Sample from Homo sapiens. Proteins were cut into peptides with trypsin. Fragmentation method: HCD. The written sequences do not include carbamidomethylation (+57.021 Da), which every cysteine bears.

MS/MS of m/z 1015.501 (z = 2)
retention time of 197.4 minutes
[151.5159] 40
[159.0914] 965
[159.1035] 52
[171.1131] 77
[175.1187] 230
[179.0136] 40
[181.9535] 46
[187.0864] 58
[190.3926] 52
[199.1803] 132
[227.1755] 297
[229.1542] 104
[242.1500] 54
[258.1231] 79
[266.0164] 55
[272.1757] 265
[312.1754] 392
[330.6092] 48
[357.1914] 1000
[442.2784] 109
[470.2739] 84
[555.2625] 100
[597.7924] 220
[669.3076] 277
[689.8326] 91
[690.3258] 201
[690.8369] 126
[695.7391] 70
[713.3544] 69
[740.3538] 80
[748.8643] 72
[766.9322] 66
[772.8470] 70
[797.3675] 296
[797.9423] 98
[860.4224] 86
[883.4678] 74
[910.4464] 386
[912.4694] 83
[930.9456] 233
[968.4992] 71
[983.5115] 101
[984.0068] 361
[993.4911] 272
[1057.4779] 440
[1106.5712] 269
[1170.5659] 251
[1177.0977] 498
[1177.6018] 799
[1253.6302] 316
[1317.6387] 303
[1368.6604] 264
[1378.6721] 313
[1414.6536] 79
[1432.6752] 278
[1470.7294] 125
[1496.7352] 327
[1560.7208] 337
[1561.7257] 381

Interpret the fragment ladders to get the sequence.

The precursor, m/z 1015.501 with charge state 2+, has neutral mass 2028.987 Da.

For the y series, read from the C-terminus and start from water plus a proton (19.018):
y1 175.1187: +156.1009 = R
y2 312.1754: +137.0567 = H
y4 555.2625: +243.0871 = a gap that fits D + Q, or E + N, or G + W (order open)
y5 669.3076: +114.0451 = N
y6 797.3675: +128.0599 = Q
y7 910.4464: +113.0789 = L/I
y8 1057.4779: +147.0315 = M(+15.99)
y9 1170.5659: +113.0880 = L/I
y10 1317.6387: +147.0728 = F
y11 1432.6752: +115.0365 = D
y12 1560.7208: +128.0456 = Q
Between the last y ion and the whole peptide (MH+): 469.27 = a gap of unknown composition

The b ladder begins at 1.007 (a proton) and is read from the N-terminus:
b2 171.1131: +170.1058 = a gap that fits A + V, or G + L/I (order open)
b3 357.1914: +186.0783 = W
b4 470.2739: +113.0825 = L/I
b6 713.3544: +243.0805 = a gap that fits D + Q, or E + N (order open)
b7 860.4224: +147.0680 = F

These steps get as far as <170.1058>WLQDFLM(+15.99)LQN<243.0871>HR, leaving the gaps open. L stands for leucine or isoleucine, which have the same mass.

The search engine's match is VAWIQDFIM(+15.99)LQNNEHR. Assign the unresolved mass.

170.1058 = VA (calculated 170.106)
243.0871 = NE (calculated 243.086)
The peptide's calculated mass is 2028.984 Da.

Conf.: almost certain
Assigned peaks:
| m/z | ion |
|---|---|
| 159.0914 | imm. W |
| 171.1131 | b2 |
| 175.1187 | y1 |
| 242.1500 | IQ internal |
| 258.1231 | AW internal |
| 312.1754 | y2 |
| 357.1914 | b3 |
| 442.2784 | a4 |
| 470.2739 | b4 |
| 555.2625 | y4 |
| 669.3076 | y5 |
| 713.3544 | b6 |
| 797.3675 | y6 |
| 860.4224 | b7 |
| 910.4464 | y7 |
| 993.4911 | y8-CH4SO |
| 1057.4779 | y8 |
| 1106.5712 | y9-CH4SO |
| 1170.5659 | y9 |
| 1253.6302 | y10-CH4SO |
| 1317.6387 | y10 |
| 1368.6604 | y11-CH4SO |
| 1414.6536 | y11-H2O |
| 1432.6752 | y11 |
| 1560.7208 | y12 |
| 1561.7257 | y12 isotope |